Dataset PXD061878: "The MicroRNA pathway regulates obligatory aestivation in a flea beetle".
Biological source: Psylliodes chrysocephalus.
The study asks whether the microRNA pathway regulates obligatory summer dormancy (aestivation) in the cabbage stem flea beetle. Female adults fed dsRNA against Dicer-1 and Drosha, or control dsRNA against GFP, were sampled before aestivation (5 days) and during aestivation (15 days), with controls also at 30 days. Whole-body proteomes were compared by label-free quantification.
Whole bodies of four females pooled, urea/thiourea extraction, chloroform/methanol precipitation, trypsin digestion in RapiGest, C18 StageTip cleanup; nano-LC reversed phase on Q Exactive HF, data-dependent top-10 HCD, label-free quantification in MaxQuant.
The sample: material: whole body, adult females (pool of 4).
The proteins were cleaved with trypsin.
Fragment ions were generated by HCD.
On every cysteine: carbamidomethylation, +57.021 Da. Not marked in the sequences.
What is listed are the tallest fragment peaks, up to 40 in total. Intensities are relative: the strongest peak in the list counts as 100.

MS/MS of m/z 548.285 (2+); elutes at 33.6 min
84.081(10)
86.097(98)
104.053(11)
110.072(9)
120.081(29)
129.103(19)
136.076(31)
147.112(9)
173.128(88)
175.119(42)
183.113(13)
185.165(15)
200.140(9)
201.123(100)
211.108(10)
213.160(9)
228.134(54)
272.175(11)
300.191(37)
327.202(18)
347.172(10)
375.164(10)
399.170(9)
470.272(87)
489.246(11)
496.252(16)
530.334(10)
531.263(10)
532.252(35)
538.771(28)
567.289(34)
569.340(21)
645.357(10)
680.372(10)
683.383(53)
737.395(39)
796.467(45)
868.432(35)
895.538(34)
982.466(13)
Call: INMGLATYGR (secure)
Modifications: none; Monoisotopic mass: 1094.5543 Da; Bond coverage: 6 of 9; Protein: chitinase (PSYICH_LOCUS11737, A0A9P0CX17); Order taken from the database: I1-N2, T7-G9
Annotation: 86.097 = Imm-L/I, 104.053 = Imm-M, 136.076 = Imm-Y, 175.119 = y1, 200.140 = a2, 211.108 = b2-NH3, 228.134 = b2, 399.170 = b4-NH3, 496.252 = y4, 567.289 = y5, 680.372 = y6, 737.395 = y7, 868.432 = y8
Likely co-fragmented peptide: TVVLNVPPTR, 2+, precursor 548.33. Ions: 201.123 = b2, 300.191 = b3, 470.272 = y4, 569.340 = y5, 683.383 = y6, 796.467 = y7, 895.538 = y8